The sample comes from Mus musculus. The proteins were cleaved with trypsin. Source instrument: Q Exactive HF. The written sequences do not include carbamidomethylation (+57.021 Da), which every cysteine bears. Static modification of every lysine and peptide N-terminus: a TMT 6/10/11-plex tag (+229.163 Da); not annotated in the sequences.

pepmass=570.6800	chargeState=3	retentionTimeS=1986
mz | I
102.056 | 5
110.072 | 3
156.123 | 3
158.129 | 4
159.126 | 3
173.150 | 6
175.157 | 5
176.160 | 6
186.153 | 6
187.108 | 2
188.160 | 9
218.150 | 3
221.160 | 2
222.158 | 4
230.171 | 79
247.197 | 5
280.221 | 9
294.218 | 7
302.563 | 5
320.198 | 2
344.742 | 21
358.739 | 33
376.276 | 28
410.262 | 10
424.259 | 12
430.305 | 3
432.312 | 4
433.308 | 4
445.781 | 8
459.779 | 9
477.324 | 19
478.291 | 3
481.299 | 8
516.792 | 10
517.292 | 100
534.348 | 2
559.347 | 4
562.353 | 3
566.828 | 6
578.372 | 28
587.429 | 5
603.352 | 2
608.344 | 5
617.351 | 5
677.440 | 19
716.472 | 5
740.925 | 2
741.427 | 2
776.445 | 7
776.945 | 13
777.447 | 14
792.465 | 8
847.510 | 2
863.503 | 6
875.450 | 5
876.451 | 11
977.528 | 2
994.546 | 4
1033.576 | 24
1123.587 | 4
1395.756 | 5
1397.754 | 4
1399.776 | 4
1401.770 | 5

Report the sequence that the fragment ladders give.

Precursor m/z 570.6800 at 3+ works out to 1709.018 Da neutral mass.

y ions, from the C-terminus, starting at water plus a proton (19.018):
y1 376.276: +357.258 = K(+229.16)
y2 477.324: +101.048 = T
y3 578.372: +101.048 = T
y4 677.440: +99.068 = V
y5 792.465: +115.025 = D
y6 863.503: +71.038 = A
y7 994.546: +131.043 = M
y8 1123.587: +129.041 = E
The gap from the last y ion to the whole peptide (MH+) is 586.44, which corresponds to K(+229.16) with the terminal +229.16

b ladder, starting at 1.007 for a proton, read from the N-terminus:
b1 587.429: +586.422 = K(+229.16) with the terminal +229.16
b2 716.472: +129.043 = E
b3 847.510: +131.038 = M
b? 1033.576: +186.066 = a gap that could be W, or A + D, or E + G

The spectrum matches KEMADVTTK, whose calculated mass is 1709.000 Da.

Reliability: probable
Fragment ions: Imm-E 102.06; whole tag 230.17; b1++ 294.22; b2++ 358.74; y1 376.28; b3++ 424.26; b4++ 459.78; y2 477.32; b5++ 517.29; b6++ 566.83; y3 578.37; b1 587.43; b7-H2O++ 608.34; b7++ 617.35; y4 677.44; b2 716.47; y5 792.47; b3 847.51; y6 863.50; y7-NH3 977.53; y7 994.55; b5 1033.58; y8 1123.59